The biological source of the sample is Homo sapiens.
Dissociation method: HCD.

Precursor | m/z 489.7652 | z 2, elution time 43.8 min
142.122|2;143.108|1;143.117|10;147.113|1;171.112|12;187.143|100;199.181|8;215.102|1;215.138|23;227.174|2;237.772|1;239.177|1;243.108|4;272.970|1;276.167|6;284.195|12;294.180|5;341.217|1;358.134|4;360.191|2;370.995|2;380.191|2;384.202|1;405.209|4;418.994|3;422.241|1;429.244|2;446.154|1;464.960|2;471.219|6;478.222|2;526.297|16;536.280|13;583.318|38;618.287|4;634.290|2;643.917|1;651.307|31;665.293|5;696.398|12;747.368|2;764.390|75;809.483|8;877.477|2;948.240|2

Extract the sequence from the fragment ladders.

At charge 2+, a precursor m/z of 489.7652 gives a neutral mass of 977.516 Da.

For the y series, read from the C-terminus and start from water plus a proton (19.018):
y1 147.113: +128.095 = K
y2 294.180: +147.067 = F
y3 422.241: +128.061 = Q
y4 536.280: +114.039 = N
y5 651.307: +115.027 = D
y6 764.390: +113.083 = L/I
y7 877.477: +113.087 = L/I
Last y ion to whole peptide (MH+): 101.05 = T

Match: TLIDNQFK, calculated mass 977.518 Da. Note that the steps do not separate L from I.

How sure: 99%
Fragment annotation:
  187.143 a2
  764.390 y6
  651.307 y5
  215.138 b2
  536.280 y4
  199.181 internal-LI-28
  471.219 internal-IDNQ
  294.180 y2
  243.108 internal-NQ
  405.209 y3-17
  358.134 internal-DNQ
  877.477 y7
  747.368 y6-17
  227.174 internal-LI
  422.241 y3
  147.113 y1